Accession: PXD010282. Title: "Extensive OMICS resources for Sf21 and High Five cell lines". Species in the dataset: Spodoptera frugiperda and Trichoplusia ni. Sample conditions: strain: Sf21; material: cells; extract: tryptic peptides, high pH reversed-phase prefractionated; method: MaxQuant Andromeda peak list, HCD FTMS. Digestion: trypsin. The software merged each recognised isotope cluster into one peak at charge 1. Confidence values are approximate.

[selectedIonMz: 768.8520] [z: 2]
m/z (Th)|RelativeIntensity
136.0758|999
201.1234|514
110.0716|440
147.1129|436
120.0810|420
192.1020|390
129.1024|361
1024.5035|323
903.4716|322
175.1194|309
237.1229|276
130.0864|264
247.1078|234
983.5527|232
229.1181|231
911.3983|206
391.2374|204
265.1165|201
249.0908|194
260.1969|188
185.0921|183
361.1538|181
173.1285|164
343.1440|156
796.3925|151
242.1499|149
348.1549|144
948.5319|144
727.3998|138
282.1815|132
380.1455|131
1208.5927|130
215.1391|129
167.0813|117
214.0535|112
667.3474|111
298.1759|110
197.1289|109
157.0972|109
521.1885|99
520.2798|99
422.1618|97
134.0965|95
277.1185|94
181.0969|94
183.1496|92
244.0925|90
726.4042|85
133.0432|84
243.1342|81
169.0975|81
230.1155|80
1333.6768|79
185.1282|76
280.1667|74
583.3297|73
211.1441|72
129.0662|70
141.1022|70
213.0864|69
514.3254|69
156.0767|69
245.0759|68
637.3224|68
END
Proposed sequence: YTTM[Oxidation]LDEFEMLK
Posterior probability: 99%
Modifications: oxidation on M4 | Elemental formula: C68H105N13O23S2 | Calculated mass: 1535.6888 Da | Error: +0.4 ppm | Matched intensity: 41% | Bond coverage: 8 of 11 | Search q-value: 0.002 | Observed mass: 1535.689 Da | Order not fixed by the main ion series: Y1-T2, T3-M4, L5-D6
Peak annotations: 136.0758 (Y immonium), 147.1129 (y1), 120.0810 (F immonium), 129.1024 (y1-H2O), 1024.5035 (y8), 237.1229 (a2), 130.0864 (y1-NH3), 247.1078 (b2-H2O), 391.2374 (y3), 265.1165 (b2), 260.1969 (y2), 796.3925 (y6), 348.1549 (b3-H2O), 1208.5927 (y10-CH4SO), 667.3474 (y5), 521.1885 (int DEFE), 520.2798 (y4)